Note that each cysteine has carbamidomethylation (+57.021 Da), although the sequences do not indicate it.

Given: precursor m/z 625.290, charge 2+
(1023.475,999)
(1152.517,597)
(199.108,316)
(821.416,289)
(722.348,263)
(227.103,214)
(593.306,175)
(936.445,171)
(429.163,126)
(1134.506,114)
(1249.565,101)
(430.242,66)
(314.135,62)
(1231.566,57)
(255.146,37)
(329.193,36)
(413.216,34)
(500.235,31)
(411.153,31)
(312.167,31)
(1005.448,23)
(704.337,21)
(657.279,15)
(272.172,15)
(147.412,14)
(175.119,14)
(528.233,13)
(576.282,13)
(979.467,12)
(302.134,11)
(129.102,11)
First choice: PESDVEYTGPR (99%)
Modifications: none
Molecular formula: C53H80N14O21
Theoretical neutral mass: 1248.5622 Da
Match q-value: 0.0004
Fragment ions: 175.119 -> y1, 272.172 -> y2, 329.193 -> y3, 430.242 -> y4, 593.306 -> y5, 722.348 -> y6, 821.416 -> y7, 936.445 -> y8, 1023.475 -> y9, 1152.517 -> y10, 227.103 -> b2, 314.135 -> b3, 429.163 -> b4, 528.233 -> b5, 657.279 -> b6, 255.146 -> y2-17, 312.167 -> y3-17, 413.216 -> y4-17, 576.282 -> y5-17, 704.337 -> y6-18, 1134.506 -> y10-18, 411.153 -> b4-18, 199.108 -> a2, 500.235 -> a5, 1249.565 -> precursor, 302.134 -> int. SDV

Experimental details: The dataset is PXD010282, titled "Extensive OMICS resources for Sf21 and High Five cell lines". Species in the dataset: Spodoptera frugiperda and Trichoplusia ni. Experimental condition: strain: High Five; material: cells; extract: tryptic peptides, high pH reversed-phase prefractionated; method: MaxQuant Andromeda peak list, HCD FTMS. Proteins were cut into peptides with trypsin. Peaks come from MaxQuant's processed lists, in which most multiply charged fragments are given as 1+.